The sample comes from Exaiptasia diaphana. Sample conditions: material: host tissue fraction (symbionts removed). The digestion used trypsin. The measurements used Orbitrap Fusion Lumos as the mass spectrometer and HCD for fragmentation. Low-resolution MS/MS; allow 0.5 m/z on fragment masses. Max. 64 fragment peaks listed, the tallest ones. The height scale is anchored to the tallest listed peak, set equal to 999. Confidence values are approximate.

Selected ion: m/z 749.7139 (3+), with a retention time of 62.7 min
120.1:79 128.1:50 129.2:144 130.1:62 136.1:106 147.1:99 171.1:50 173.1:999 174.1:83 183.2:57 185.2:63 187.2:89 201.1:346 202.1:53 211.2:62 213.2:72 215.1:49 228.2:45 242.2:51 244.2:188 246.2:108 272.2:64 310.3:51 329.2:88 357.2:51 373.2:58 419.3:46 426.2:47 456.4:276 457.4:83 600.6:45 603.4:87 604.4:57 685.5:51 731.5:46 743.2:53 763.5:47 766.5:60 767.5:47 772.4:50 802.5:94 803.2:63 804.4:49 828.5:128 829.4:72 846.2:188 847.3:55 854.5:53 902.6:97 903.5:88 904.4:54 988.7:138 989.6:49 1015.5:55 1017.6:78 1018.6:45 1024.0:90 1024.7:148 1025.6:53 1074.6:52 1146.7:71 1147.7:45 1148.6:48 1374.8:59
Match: SIAGDLSTQDLENHYFPLVK - high
Monoisotopic mass: 2246.1219 Da
Precursor error: -0.9 ppm
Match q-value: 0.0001
Source protein: Phosphatase PP2A regulatory subunit A/Splicing factor 3B subunit 1-like HEAT repeat domain-containing protein (A0A913Y220)
Measured neutral mass: 2246.120 Da
Order taken from the database: S1-I2, T8-Q9, D10-L11, P17-L18
Ion assignments: {"120.1": "immonium F", "129.2": "y1-H2O", "136.1": "immonium Y", "147.1": "y1", "173.1": "a2", "183.2": "b2-H2O", "201.1": "b2", "228.2": "y2-H2O", "244.2": "a3", "246.2": "y2", "272.2": "b3", "329.2": "b4", "426.2": "b5-H2O", "456.4": "y4", "457.4": "y4 isotope", "603.4": "y5", "766.5": "y6", "802.5": "y13²⁺", "846.2": "y14²⁺", "902.6": "y15²⁺", "903.5": "y7", "904.4": "y7 isotope", "988.7": "y17²⁺", "1017.6": "y8", "1018.6": "y8 isotope", "1024.0": "y18²⁺", "1146.7": "y9", "1147.7": "y9 isotope", "1374.8": "y11"}